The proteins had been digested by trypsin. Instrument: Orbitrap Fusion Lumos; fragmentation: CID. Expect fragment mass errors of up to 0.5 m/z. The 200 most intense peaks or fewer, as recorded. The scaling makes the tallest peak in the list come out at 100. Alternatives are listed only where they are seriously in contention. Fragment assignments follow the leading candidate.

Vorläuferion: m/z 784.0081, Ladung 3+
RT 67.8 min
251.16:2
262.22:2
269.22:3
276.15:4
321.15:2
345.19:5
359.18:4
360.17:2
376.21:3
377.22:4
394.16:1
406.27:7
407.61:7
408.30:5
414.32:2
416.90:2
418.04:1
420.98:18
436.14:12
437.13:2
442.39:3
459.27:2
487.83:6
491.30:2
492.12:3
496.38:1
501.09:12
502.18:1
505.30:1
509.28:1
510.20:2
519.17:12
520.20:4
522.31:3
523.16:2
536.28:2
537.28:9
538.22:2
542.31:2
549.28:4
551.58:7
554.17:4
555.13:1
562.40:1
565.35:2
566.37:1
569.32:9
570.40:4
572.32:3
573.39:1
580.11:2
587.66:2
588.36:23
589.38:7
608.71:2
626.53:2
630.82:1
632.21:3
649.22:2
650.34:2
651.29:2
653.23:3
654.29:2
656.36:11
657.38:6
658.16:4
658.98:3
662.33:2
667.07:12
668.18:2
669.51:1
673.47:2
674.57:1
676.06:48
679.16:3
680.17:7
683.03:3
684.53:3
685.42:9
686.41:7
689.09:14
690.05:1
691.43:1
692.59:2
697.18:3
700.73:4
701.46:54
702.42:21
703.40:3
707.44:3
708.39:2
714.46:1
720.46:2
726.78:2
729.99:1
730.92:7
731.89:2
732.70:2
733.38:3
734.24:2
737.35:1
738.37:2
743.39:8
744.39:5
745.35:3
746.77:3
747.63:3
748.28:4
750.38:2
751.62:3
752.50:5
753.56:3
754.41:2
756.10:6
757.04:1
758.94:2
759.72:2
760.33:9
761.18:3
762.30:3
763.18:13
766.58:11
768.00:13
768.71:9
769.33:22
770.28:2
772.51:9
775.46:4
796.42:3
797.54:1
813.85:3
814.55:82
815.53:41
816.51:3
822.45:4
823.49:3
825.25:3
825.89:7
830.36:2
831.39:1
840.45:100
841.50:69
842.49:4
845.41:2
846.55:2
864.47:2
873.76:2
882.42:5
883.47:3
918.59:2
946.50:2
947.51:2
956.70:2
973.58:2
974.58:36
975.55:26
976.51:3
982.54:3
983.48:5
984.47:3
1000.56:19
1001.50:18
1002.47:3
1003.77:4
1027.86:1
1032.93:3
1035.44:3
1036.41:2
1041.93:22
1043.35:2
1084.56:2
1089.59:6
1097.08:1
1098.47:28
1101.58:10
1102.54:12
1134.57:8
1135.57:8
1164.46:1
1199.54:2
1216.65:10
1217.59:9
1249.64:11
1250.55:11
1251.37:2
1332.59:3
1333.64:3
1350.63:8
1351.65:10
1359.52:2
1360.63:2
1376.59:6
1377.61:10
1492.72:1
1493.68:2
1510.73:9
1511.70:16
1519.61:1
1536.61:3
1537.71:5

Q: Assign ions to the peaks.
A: [(269.22, "y_2"), (406.27, "y_3"), (569.32, "y_4"), (656.36, "y_5"), (743.39, "y_6"), (840.45, "y_7"), (420.98, "y_7^2"), (1000.56, "y_8"), (501.09, "y_8^2"), (1101.58, "y_9"), (1216.65, "y_10"), (1376.59, "y_11"), (689.09, "y_11^2"), (1536.61, "y_12"), (768.71, "y_12^2"), (345.19, "b_1"), (588.36, "b_4"), (701.46, "b_5"), (814.55, "b_6"), (974.58, "b_7"), (1134.57, "b_8"), (1249.64, "b_9"), (1350.63, "b_10"), (676.06, "b_10^2"), (1510.73, "b_11"), (1041.93, "b_16^2"), (1098.47, "b_17^2"), (822.45, "y_7-H2O"), (982.54, "y_8-H2O"), (667.07, "b_10-H2O^2"), (589.38, "b_4 13C"), (657.38, "y_5 13C"), (702.42, "b_5 13C"), (744.39, "y_6 13C"), (815.53, "b_6 13C"), (841.50, "y_7 13C"), (975.55, "b_7 13C"), (1217.59, "y_10 13C")]

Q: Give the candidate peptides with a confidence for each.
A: [TMT6plex]-DGGELLC[Carbamidomethyl]C[Carbamidomethyl]DTC[Carbamidomethyl]PSSYHIH
Estimated confidence: very high, 99%